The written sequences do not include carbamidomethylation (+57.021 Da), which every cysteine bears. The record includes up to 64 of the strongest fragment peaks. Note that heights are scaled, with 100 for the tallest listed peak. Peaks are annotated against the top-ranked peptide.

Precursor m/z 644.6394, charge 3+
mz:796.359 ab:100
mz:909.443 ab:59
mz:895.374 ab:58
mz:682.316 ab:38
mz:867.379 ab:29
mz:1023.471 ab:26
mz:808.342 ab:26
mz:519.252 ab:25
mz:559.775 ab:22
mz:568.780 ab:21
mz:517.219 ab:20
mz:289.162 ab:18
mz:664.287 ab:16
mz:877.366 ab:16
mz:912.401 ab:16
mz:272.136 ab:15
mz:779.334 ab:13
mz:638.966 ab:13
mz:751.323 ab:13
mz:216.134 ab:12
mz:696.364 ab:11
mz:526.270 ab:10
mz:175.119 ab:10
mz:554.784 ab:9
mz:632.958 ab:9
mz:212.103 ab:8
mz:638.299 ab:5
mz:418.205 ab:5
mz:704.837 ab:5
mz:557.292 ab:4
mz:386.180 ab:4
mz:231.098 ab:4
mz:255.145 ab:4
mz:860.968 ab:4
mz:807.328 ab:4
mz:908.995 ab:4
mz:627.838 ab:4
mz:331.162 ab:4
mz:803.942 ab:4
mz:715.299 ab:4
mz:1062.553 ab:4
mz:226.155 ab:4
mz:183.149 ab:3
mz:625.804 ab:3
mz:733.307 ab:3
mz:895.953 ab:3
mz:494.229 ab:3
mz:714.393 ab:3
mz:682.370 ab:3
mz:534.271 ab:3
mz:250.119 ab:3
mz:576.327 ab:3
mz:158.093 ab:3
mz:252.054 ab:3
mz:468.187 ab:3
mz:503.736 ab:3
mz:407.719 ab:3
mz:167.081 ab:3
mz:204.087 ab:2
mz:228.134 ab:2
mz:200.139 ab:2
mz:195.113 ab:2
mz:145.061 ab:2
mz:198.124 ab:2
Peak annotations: 175.12 -> y1, 289.16 -> y2, 418.21 -> y3, 519.25 -> y4, 682.32 -> y5, 796.36 -> y6, 909.44 -> y7, 272.14 -> b2, 386.18 -> b3, 517.22 -> b4, 664.29 -> b5, 751.32 -> b6, 808.34 -> b7, 895.37 -> b8, 1023.47 -> b9, 568.78 -> b10++, 625.80 -> b11++, 158.09 -> y1-NH3, 779.33 -> y6-NH3, 733.31 -> b6-H2O, 877.37 -> b8-H2O, 559.78 -> b10-H2O++, 867.38 -> a8, 638.97 -> p-NH3+++, 145.06 -> internal SG, 198.12 -> internal SK-H2O, 200.14 -> internal IN-CO, 216.13 -> internal SK, 228.13 -> internal IN, 231.10 -> internal TE
Sequences that fit:
#1 RDNMFSGSKINYTENR | 99%
Theoretical neutral mass: 1930.8956 Da
Intensity explained: 79%
Backbone bonds with an ion: 14 of 15
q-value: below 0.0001
Observed mass: 1930.896 Da

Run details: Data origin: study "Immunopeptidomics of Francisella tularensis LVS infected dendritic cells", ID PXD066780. The study identifies MHC class II peptides from Francisella tularensis presented by mouse bone marrow-derived dendritic cells infected with the LVS strain or its dsbA deletion mutant, with lipopolysaccharide-stimulated uninfected cells as controls. It also compares the proteomes of in vitro cultured LVS and LVS dsbA mutant bacteria by label-free quantitation. Which protease was used? None; the peptides were measured undigested. Spectra were acquired on Q Exactive.